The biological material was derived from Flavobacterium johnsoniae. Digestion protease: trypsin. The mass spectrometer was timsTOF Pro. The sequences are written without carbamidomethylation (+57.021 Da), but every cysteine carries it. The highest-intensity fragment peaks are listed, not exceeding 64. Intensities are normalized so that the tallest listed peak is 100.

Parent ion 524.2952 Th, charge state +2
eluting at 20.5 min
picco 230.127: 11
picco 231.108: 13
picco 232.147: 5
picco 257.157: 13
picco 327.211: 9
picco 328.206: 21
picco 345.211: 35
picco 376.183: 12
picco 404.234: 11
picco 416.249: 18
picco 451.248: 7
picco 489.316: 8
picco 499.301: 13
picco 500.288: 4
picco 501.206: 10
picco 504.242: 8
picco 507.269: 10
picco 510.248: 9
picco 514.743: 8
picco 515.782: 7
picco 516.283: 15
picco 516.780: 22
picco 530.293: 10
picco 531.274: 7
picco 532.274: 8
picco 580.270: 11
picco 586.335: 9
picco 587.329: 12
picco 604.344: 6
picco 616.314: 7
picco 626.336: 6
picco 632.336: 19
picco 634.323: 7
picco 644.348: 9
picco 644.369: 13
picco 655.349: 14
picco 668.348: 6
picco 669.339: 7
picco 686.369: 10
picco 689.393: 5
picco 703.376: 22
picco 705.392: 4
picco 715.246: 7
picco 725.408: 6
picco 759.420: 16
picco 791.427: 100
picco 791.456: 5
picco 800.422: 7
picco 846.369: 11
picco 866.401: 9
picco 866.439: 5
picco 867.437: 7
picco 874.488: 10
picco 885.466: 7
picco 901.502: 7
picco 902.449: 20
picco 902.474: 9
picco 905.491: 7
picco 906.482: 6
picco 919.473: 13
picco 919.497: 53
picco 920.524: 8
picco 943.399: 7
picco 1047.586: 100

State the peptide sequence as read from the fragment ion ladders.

Precursor neutral mass is 1046.576 Da (m/z 524.2952, charge state 2+).

y series, read from the C-terminus, beginning at water plus a proton (19.018):
y? 345.211: +326.193 = unidentified residues
y? 416.249: +71.038 = A
y? 531.274: +115.025 = D
y? 644.369: +113.095 = L/I
y? 791.427: +147.058 = F
y? 919.497: +128.070 = Q
Intact peptide (MH+) less the final y ion: 128.09 = K

b series, N-terminal residue first, counted from a proton (1.007):
b2 257.157: +256.150 = maybe K + Q; order not shown
b3 404.234: +147.077 = F
b5 632.336: +228.102 = maybe D + L/I, or E + V, or M + P, or N + N; order not shown
b6 703.376: +71.040 = A
b7 800.422: +97.046 = P
From the final b ion to the whole peptide (MH+ minus water): 229.15 = maybe K + T; order not shown

The steps fix KQFLDAP[229.15], where a mass stands for residues that they leave open. Read L as L or I.

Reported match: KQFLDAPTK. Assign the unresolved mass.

229.15 = TK (calculated 229.143)
Peptide mass: 1046.576 Da (calculated).

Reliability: very strong, 99%
Ions assigned: 345.21 = y3 +PTK, 416.25 = y4 +A, 531.27 = y5 +D, 644.37 = y6 +L, 791.43 = y7 +F, 919.50 = y8 +Q, 257.16 = b2 +KQ, 404.23 = b3 +F, 632.34 = b5 +LD, 703.38 = b6 +A, 800.42 = b7 +P, 451.25 = b8^2 +T, 902.47 = y8-NH3, 499.30 = b4-H2O, 500.29 = b4-NH3, 604.34 = a5, 515.78 = p-NH3^2, 1047.59 = p, 376.18 = internal FLD, 504.24 = internal QFLD